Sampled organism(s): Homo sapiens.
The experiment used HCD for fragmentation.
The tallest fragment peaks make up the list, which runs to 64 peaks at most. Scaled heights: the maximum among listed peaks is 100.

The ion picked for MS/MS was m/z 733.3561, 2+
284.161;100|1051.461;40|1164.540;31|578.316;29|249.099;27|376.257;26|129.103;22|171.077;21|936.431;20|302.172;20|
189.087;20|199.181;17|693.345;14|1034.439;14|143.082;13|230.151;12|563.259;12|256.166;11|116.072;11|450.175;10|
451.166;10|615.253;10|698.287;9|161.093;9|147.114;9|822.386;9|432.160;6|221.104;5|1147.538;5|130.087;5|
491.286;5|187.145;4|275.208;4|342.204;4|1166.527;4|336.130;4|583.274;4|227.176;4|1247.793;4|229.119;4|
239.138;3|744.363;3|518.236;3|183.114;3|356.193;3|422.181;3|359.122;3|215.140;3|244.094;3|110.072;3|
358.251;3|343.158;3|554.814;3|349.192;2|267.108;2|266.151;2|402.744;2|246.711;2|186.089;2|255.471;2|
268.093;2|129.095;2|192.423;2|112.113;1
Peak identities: y1 +K at 147.11 | y2 +K at 275.21 | y3 +T at 376.26 | y4 +D at 491.29 | y5 +S at 578.32 | y6 +D at 693.35 | y7 +E at 822.39 | y8 +N at 936.43 | y9 +D at 1051.46 | y10 +L at 1164.54 | b2 +ST at 189.09 | b3 +I at 302.17 | y1-H2O at 129.10 | y1-NH3 at 130.09 | y9-NH3 at 1034.44 | b2-H2O at 171.08 | b3-H2O at 284.16 | a2 at 161.09 | int. TI-CO at 187.15 | int. IL-CO at 199.18 | int. TI at 215.14 | int. IL at 227.18 | int. LD at 229.12 | int. TK at 230.15 | int. NE at 244.09 | int. ILD at 342.20 | int. DNE at 359.12
Assignment: STILDNEDSDTKK
Confidence: very strong
Other candidates: none in contention
Molecular formula: C59H100N16O27; Matched intensity: 69%; Protein's organism: Homo sapiens; Precursor neutral mass: 1464.698 Da